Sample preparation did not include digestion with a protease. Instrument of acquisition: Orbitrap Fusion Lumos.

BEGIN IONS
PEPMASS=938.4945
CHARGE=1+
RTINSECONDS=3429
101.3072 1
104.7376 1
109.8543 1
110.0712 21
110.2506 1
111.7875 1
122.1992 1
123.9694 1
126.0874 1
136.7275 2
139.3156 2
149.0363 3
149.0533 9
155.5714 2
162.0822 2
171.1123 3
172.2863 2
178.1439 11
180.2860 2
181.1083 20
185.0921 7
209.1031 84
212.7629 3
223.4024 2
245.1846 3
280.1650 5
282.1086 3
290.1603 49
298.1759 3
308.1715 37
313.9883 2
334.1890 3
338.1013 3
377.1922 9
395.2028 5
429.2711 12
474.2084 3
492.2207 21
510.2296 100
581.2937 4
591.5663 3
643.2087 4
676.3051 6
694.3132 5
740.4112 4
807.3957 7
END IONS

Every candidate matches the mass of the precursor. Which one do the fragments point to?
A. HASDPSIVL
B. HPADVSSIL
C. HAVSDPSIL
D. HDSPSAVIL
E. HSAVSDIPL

C.

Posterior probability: 99%
Fragment matches:
110.0712: immonium H
171.1123: int. AV
181.1083: a2
185.0921: int. PS
209.1031: b2
245.1846: y2
280.1650: int. PSI-H2O
298.1759: int. PSI
308.1715: b3
377.1922: b4-H2O
395.2028: b4
429.2711: y4
492.2207: b5-H2O
510.2296: b5
676.3051: b7-H2O
694.3132: b7
807.3957: b8